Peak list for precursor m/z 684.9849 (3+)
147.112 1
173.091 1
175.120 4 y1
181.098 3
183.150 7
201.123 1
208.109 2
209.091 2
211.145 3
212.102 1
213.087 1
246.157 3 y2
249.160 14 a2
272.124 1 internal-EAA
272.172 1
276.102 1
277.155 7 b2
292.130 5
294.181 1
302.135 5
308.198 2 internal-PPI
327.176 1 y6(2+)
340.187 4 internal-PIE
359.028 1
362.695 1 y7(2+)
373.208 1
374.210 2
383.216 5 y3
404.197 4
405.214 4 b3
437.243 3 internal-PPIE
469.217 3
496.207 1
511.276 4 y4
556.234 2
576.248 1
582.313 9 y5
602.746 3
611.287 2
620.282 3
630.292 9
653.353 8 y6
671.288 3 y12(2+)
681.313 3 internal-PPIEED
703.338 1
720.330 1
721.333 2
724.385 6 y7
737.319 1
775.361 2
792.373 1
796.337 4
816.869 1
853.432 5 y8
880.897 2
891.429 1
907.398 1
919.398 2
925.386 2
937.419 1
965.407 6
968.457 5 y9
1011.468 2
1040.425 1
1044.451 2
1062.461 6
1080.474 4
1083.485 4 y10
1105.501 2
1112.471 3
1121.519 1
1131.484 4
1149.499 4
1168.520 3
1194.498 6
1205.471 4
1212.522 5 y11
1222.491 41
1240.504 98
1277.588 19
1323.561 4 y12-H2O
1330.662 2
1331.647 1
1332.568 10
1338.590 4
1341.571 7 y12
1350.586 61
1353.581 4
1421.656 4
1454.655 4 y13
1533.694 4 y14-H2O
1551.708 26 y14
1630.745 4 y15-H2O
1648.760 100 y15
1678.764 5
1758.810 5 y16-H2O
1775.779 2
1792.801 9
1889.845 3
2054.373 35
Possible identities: {"IYQPPIEEDDEAAAQHAR": "90%"}
PTMs: none
Mass error: -10.7 ppm
Intensity explained: 37%
Organism: Sordaria macrospora

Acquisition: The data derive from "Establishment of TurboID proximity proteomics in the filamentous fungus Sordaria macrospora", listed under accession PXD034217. Sample organism: Sordaria macrospora. Recorded for this sample: material: mycelium; medium: Sordaria Westergaard's medium with 50 nM biotin and 40 mg/L arginine; time: 4 days growth; treatment: biotin boost 10 µM, 30 min; extract: biotin affinity purification (Strep-Tactin). The digesting enzyme was trypsin. For these measurements the instrument was Q Exactive HF. Processing: isotope clusters collapsed and converted to charge 1; other peaks left as measured.